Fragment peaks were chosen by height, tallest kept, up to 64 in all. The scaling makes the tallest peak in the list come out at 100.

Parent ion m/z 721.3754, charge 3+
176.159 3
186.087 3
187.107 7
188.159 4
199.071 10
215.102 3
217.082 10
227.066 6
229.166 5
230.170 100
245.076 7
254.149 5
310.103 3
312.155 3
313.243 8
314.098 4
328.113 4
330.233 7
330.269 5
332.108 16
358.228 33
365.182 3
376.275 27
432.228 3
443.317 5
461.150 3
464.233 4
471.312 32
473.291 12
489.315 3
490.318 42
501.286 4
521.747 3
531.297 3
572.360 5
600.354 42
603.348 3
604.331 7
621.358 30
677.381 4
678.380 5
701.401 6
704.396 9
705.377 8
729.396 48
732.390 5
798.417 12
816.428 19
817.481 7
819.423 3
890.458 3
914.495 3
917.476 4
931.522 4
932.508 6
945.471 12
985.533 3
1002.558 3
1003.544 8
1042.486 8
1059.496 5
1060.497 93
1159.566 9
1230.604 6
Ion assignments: none made
Plausible peptides: no peptide assigned

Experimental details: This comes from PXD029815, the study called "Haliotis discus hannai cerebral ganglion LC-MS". Source organism: Haliotis discus hannai. The sample: run type: fraction series; material: cerebral ganglion; time of day: 00:00 (group D) and 12:00 (group L) mixed in TMT set. Enzyme: trypsin. MS instrument: LTQ FT | fragmentation: HCD.